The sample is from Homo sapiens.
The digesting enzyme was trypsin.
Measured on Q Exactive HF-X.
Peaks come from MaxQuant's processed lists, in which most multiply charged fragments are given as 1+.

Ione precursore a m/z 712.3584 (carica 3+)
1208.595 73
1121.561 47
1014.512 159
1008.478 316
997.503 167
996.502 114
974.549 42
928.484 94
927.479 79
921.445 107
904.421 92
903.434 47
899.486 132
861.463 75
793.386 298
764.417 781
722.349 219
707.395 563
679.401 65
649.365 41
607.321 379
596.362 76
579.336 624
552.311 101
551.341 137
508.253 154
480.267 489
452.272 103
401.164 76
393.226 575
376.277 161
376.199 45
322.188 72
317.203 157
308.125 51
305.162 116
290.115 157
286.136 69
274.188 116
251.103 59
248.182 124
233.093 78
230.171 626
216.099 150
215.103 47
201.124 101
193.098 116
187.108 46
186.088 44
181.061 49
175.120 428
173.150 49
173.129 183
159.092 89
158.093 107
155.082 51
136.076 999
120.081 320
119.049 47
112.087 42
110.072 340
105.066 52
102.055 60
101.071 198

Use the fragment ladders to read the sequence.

Precursor: m/z 712.3584; charge: 3+; neutral mass: 2134.053 Da.

y ions in order from the C-terminus, measured from water plus a proton (19.018):
y1 175.120: +156.102 = R
y2 322.188: +147.068 = F
y3 393.226: +71.038 = A
y4 508.253: +115.027 = D
y5 607.321: +99.068 = V
y6 722.349: +115.028 = D
y7 793.386: +71.037 = A
y8 921.445: +128.059 = Q
y9 1008.478: +87.033 = S
y10 1121.561: +113.083 = L/I
y11 1208.595: +87.034 = S
From the last y ion to the whole peptide (MH+): 926.47 = a stretch of undetermined residues

b fragments, read from the N-terminus, starting with one proton (1.007):
b1 317.203: +316.196 = S with the terminal +229.16
b2 480.267: +163.064 = Y
b3 579.336: +99.069 = V
b4 707.395: +128.059 = Q
b5 764.417: +57.022 = G
b6 927.479: +163.062 = Y
b7 1014.512: +87.033 = S

So the match is (+229.16)-SYVQGYSLSQADVDAFR, and its mass works out to 2134.053 Da. The ladders do not distinguish L from I.

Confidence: very high, 99%
Interpreted peaks: 101.071 [Imm-Q] | 112.087 [Imm-R-NH3] | 120.081 [Imm-F] | 136.076 [Imm-Y] | 158.093 [y1-NH3] | 173.129 [internal-SL-CO] | 175.120 [y1] | 186.088 [internal-QG] | 187.108 [internal-DV-CO] | 201.124 [internal-SL] | 215.103 [internal-DV] | 216.099 [internal-SQ] | 230.171 [tag ion] | 233.093 [internal-YS-H2O] | 251.103 [internal-YS] | 290.115 [internal-GYS-H2O] | 305.162 [y2-NH3] | 308.125 [internal-GYS] | 317.203 [b1] | 322.188 [y2] | 376.199 [y3-NH3] | 393.226 [y3] | 452.272 [a2] | 480.267 [b2] | 508.253 [y4] | 551.341 [a3] | 579.336 [b3] | 607.321 [y5] | 679.401 [a4] | 707.395 [b4] | 722.349 [y6] | 764.417 [b5] | 793.386 [y7] | 899.486 [a6] | 903.434 [y8-H2O] | 904.421 [y8-NH3] | 921.445 [y8] | 927.479 [b6] | 996.502 [b7-H2O] | 1008.478 [y9] | 1014.512 [b7] | 1121.561 [y10] | 1208.595 [y11]